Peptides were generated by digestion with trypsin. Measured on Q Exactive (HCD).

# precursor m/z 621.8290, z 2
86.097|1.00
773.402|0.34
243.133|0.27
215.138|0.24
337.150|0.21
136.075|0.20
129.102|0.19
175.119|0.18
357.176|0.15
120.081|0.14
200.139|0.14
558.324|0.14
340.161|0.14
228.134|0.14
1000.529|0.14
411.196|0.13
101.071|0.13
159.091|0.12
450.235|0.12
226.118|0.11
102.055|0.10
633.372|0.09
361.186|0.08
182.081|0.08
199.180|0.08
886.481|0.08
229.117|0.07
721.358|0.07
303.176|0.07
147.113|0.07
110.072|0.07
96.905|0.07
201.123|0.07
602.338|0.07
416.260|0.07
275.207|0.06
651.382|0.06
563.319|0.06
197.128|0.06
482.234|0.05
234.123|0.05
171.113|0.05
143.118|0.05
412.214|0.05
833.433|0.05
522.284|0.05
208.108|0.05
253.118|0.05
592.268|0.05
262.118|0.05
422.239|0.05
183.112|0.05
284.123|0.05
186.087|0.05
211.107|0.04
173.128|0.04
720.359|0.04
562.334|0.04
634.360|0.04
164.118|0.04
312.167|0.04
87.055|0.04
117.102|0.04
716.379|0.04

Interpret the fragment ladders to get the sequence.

For the precursor at m/z 621.8290 in charge state 2+, the neutral mass is 1241.643 Da.

Starting from water plus a proton (19.018), the y series reads from the C-terminus:
y1 175.119: +156.101 = R
y2 303.176: +128.057 = Q
y3 416.260: +113.084 = L/I
y4 602.338: +186.078 = W
y5 716.379: +114.041 = N
y6 773.402: +57.023 = G
y7 886.481: +113.079 = L/I
y8 1000.529: +114.048 = N
The gap from the last y ion to the whole peptide (MH+) is 242.12, which corresponds to a gap that could be E + L/I, or K + N

Starting from a proton (1.007), the b series reads from the N-terminus:
b2 243.133: +242.126 = a gap that could be E + L/I, or K + N
b3 357.176: +114.043 = N

These singly charged ions give only part of the sequence: {242.126}NLGNWLQR. Each L may be isoleucine.

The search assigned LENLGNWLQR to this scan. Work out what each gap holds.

- LE: calculated 242.127, observed 242.126
Whole peptide: calculated 1241.652 Da, measured 1241.643.

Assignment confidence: very likely, 90%
Interpreted peaks:
m/z 175.119: y1
m/z 303.176: y2
m/z 416.260: y3
m/z 602.338: y4
m/z 716.379: y5
m/z 773.402: y6
m/z 886.481: y7
m/z 1000.529: y8
m/z 243.133: b2
m/z 357.176: b3
m/z 215.138: a2
m/z 143.118: LG-CO internal
m/z 171.113: LG internal
m/z 200.139: NL-CO internal
m/z 228.134: NL internal
m/z 86.097: imm(L/I)
m/z 87.055: imm(N)
m/z 101.071: imm(Q)
m/z 102.055: imm(E)
m/z 159.091: imm(W)